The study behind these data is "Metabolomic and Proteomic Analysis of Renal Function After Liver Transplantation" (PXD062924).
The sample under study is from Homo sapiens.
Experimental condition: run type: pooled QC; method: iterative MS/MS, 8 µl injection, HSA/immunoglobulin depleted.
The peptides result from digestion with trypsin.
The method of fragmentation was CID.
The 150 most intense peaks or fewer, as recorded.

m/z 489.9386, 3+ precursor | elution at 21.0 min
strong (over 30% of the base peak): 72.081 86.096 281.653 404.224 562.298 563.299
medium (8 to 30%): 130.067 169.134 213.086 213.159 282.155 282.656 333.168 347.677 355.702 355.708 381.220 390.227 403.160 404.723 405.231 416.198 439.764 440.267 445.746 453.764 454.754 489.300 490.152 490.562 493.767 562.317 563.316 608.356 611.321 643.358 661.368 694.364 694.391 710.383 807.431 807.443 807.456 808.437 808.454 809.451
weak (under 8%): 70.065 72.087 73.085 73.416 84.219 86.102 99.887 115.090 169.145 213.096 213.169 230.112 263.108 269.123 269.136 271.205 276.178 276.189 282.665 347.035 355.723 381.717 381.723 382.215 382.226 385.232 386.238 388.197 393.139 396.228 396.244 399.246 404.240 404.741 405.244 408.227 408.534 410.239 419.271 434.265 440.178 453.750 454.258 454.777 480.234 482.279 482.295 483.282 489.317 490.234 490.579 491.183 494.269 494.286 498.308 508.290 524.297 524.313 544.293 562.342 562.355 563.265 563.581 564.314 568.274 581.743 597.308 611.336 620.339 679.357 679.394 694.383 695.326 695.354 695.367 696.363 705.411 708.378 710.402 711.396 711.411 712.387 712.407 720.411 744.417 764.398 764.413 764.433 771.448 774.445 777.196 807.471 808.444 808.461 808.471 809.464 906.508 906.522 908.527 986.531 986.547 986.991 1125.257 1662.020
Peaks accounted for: immonium P 70.065; immonium V 72.081; immonium V iso1 73.085; immonium L/I 86.096; a1 130.067; internal PD 213.086; internal LV 213.159; internal PGN 269.123; b2-NH3 269.136; y5(2+) 281.653; y5(2+) iso1 282.155; b6(2+) 347.677; b7(2+) 404.224; b7(2+) iso1 404.723; y3 408.227; b8(2+) 453.764; b4 482.279; b4 iso1 483.282; y9(2+) 493.767; y9(2+) iso1 494.269; y5 562.298; y6 661.368; b6 694.364; y7 774.445; b7 807.443; b8 906.508; y9 986.547
Putative IDs: {"[+26.0157]-MKPVPDLVPGNFK": "outside chance"}
Neutral mass: 1466.794 Da